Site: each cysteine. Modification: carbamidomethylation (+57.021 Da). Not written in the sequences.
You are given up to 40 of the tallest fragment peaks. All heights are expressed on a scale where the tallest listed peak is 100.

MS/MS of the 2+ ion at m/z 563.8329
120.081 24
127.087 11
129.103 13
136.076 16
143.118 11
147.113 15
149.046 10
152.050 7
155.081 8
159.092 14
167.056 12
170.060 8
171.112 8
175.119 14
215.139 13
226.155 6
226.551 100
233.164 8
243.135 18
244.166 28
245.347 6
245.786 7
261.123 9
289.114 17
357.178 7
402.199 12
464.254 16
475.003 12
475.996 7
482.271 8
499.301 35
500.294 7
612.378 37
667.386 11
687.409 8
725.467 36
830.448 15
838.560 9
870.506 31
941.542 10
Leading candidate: SSNLLIPNIR - 99%
Mods: none
Elemental formula: C49H87N15O15
Theoretical neutral mass: 1125.6506 Da
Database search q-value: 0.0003
Measured neutral mass: 1125.651 Da
Explained peaks: 175.119 is y(1); 261.123 is a(3); 289.114 is b(3); 402.199 is b(4); 482.271 is y(4)-NH3; 499.301 is y(4); 612.378 is y(5); 725.467 is y(6); 838.560 is y(7)

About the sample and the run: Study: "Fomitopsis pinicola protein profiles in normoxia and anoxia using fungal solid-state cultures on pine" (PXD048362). Source organism: Fomitopsis pinicola. Protease used: trypsin. The experiment used Orbitrap Exploris 480 as its mass spectrometer.